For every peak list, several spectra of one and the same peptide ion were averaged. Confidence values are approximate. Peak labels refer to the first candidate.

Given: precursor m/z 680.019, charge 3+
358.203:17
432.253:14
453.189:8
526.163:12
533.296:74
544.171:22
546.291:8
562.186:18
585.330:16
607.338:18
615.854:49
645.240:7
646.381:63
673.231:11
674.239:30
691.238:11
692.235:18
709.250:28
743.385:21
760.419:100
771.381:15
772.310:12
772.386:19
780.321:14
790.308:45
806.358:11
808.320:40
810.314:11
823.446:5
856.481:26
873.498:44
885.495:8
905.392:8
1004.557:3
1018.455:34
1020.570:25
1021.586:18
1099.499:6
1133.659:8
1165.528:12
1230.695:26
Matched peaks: 358.20 [int PLF] | 432.25 [y4] | 533.30 [y5] | 544.17 [b6-H2O] | 562.19 [b6] | 585.33 [int PLFLN] | 607.34 [y11-NH3(2+)] | 615.85 [y11(2+)] | 646.38 [y6] | 691.24 [b7-H2O] | 709.25 [b7] | 743.39 [y7-NH3] | 760.42 [y7] | 780.32 [a8] | 790.31 [b8-H2O] | 808.32 [b8] | 856.48 [y8-NH3] | 873.50 [y8] | 1018.46 [b10] | 1020.57 [y9] | 1021.59 [y9 M+1] | 1133.66 [y10] | 1165.53 [b11] | 1230.70 [y11]
Suggested sequence: EGGC(+57.02)GTFVPLFLNLTASVR (0.99)
Modified residues: carbamidomethylation on C4
Molecular formula: C91H144N24O27S
Calculated monoisotopic mass: 2037.0353 Da
Matched intensity: 79%
Cleavages seen: 10 of 18
Order not shown by the fragments: E1-T6, A16-R19

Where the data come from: Taxonomy: Zea mays. Which fragmentation method? CID.